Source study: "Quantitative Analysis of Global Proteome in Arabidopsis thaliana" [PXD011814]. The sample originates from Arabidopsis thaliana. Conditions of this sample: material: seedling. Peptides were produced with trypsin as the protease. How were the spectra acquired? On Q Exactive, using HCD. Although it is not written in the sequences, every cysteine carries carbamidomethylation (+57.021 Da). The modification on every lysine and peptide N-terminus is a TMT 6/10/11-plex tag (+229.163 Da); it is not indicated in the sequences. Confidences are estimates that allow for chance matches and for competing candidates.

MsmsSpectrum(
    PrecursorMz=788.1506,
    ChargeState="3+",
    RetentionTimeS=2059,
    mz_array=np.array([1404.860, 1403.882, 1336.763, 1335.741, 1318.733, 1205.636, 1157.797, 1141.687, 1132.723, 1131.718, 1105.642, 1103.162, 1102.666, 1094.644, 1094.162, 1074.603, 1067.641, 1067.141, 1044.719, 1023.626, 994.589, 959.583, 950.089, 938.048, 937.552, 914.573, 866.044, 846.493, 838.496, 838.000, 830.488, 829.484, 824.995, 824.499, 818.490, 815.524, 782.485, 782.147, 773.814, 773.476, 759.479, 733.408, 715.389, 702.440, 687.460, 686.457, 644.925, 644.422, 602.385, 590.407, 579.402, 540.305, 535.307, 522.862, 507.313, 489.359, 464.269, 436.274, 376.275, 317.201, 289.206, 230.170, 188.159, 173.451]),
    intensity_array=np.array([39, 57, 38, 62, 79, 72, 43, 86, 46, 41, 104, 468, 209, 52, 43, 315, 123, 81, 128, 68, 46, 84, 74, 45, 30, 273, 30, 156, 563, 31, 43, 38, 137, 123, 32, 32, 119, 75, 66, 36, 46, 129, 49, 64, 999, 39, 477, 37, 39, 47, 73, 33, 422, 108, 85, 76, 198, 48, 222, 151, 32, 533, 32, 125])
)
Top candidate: SFAPTLIDMLKPTIK (firm, 99%)
PTMs: only the fixed ones | Formula: C102[13C]12H191N20[15N]3O27S | Error: -0.6 ppm | Matched intensity: 73% | Cleavages seen: 14 of 14 | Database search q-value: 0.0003 | Measured neutral mass: 2361.430 Da
Matched peaks: y4 687.46, b11++ 838.50, whole tag 230.17, y7++ 644.93, b3 535.31, b8 1074.60, y12++ 914.57, y1 376.28, b2 464.27, b6 846.49, b1 317.20, b5 733.41, y5 1044.72, precursor-H2O+++ M+1 782.49, y5++ 522.86, a3 507.31, b7 959.58, b10 1318.73, y2 489.36, precursor-H2O+++ 782.15, y13++ 950.09, y6++ 579.40, b9 1205.64, y14++ 1023.63, y8++ 702.44, y8 1403.88, a2 436.27, y3 590.41, b13++ M+1 938.05, y6 1157.80, int(MLK) 602.39, b11-H2O++ 829.48, int(PTLID) 540.31, a1 289.21, y10++ 815.52, b13++ 937.55, y11++ 866.04